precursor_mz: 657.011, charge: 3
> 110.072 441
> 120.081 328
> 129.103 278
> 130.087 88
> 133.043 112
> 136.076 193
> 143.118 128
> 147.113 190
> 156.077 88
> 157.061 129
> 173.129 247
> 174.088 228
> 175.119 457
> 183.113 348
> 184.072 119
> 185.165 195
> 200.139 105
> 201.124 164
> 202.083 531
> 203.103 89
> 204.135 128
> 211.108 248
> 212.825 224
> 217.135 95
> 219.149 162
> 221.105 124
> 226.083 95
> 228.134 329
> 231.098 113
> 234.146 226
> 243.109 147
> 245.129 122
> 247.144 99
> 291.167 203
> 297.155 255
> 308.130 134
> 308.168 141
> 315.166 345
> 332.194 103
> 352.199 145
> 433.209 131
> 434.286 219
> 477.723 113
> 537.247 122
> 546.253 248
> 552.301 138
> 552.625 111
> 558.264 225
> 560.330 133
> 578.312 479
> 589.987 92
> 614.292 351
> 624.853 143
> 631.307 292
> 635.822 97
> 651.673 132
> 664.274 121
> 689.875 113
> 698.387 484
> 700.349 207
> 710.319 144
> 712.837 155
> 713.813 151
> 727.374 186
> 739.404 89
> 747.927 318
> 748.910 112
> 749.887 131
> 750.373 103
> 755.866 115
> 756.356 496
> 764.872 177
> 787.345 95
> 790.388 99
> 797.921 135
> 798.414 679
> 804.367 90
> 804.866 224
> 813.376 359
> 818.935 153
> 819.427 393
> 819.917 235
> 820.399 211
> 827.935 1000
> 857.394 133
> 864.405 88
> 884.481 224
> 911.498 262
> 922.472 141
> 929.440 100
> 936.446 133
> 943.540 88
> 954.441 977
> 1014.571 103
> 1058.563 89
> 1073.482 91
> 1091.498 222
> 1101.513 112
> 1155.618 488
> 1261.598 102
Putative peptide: NSIC(cam)VFEHDIGRPLRR - 0.99
PTMs: carbamidomethylation on C4 | Calculated monoisotopic mass: 1968.0112 Da | Protein match: Amine oxidase (aoc2, A0A8M1N4I9) | Location: 415-430 | Order not fixed by the main ion series: N1-S2, H8-D9, I10-L14
Assigned peaks: 110.072 (imm(H)), 120.081 (imm(F)), 133.043 (imm(C(cam))), 174.088 (a2+), 175.119 (y1+), 184.072 (b2-H2O+), 202.083 (b2+), 297.155 (b3-H2O+), 315.166 (b3+), 434.286 (y7++), 560.330 (y9++), 589.987 (y14+++), 624.853 (y10++), 689.875 (y11-NH3++), 698.387 (y11++), 739.404 (y12-NH3++), 747.927 (y12++), 818.935 (y13-H2O++), 819.427 (y13-NH3++), 819.917 (b14++), 827.935 (y13++), 884.481 (y14++)

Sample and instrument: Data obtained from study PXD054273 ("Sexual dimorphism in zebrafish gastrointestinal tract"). This sample is of Danio rerio origin. Conditions of this sample: material: gastrointestinal tract. Digestion: trypsin. The mass spectrometer used was Q Exactive HF, with HCD as the fragmentation method.